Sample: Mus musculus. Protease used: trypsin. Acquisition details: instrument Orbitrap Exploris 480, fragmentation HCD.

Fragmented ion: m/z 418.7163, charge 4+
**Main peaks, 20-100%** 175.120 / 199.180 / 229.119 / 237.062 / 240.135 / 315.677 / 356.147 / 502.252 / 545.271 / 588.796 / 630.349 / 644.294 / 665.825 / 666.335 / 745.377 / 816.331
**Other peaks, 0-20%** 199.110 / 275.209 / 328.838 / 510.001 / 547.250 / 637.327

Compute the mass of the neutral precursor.
The m/z less the proton mass (1.00728), all multiplied by 4, is 1670.836 Da.

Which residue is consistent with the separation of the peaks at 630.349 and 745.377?
A difference of 115.028 is observed; it matches aspartate (D), residue mass 115.027.

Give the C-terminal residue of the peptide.
K (lysine).

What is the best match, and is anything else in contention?
LLDGPSTDKDPEEKK
Match probability: 0.99

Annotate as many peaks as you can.
ion	m/z
y_5	630.349
a_2	199.180
y_10++	588.796
y_5++	315.677
y_12++	665.825
y_9++	545.271
int. LD	229.119
int. PSTDKD	644.294
y_6	745.377
int. PEE	356.147
y_2	275.209
y_11++	637.327

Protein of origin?
Transcription elongation factor A protein 1 (Tcea1, P10711), residues 76 to 90.

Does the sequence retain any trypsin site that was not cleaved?
2 in total, after K9 and K14.

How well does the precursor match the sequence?
The mass error is -0.1 ppm, as the calculated m/z is 418.7164.